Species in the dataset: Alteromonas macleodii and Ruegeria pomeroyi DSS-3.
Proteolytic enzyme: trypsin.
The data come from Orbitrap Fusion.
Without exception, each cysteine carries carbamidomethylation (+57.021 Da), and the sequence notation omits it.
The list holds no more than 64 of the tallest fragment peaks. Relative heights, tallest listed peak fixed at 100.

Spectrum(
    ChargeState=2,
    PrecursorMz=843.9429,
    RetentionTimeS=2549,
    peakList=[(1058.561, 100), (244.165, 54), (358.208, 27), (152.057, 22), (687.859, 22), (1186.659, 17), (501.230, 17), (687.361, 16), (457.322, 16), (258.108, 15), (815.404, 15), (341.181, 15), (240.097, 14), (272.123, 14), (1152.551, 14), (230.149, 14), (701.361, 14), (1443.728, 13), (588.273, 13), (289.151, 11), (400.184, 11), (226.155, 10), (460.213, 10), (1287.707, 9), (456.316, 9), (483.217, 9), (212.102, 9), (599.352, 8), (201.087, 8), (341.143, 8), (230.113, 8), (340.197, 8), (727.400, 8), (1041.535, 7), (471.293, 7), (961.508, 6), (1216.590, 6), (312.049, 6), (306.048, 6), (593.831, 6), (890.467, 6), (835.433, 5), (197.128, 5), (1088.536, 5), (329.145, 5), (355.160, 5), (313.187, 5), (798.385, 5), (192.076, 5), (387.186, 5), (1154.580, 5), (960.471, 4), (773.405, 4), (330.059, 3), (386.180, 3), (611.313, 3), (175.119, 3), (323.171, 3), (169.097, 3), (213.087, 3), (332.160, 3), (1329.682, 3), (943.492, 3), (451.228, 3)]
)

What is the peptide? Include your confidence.
1. AAEQTKPAYQQINPK (99%)

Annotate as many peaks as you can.
y(9) 1058.561 | y(2) 244.165 | y(3) 358.208 | y(10) 1186.659 | b(5) 501.230 | internal EQ 258.108 | y(3)-NH3 341.181 | internal EQ-H2O 240.097 | b(3) 272.123 | internal TK 230.149 | internal PAYQQI 701.361 | b(13) 1443.728 | internal PAYQQ 588.273 | b(4) 400.184 | y(2)-H2O 226.155 | y(11) 1287.707 | b(5)-H2O 483.217 | internal NP 212.102 | y(5) 599.352 | internal AE 201.087 | internal QT 230.113 | y(3)-H2O 340.197 | y(6) 727.400 | y(9)-NH3 1041.535 | y(4) 471.293 | y(8) 961.508 | b(11) 1216.590 | y(10)^2 593.831 | y(7) 890.467 | prec-NH3^2 835.433 | b(10) 1088.536 | internal AEQ 329.145 | b(9) 960.471 | b(6)-H2O 611.313 | internal PA 169.097 | internal PAY 332.160 | b(12) 1329.682

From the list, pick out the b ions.
b3, b4, b5, b9, b10, b11, b12 and b13.

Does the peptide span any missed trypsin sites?
Zero missed sites.

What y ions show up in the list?
y2, y3, y4, y5, y6, y7, y8, y9, y10 and y11.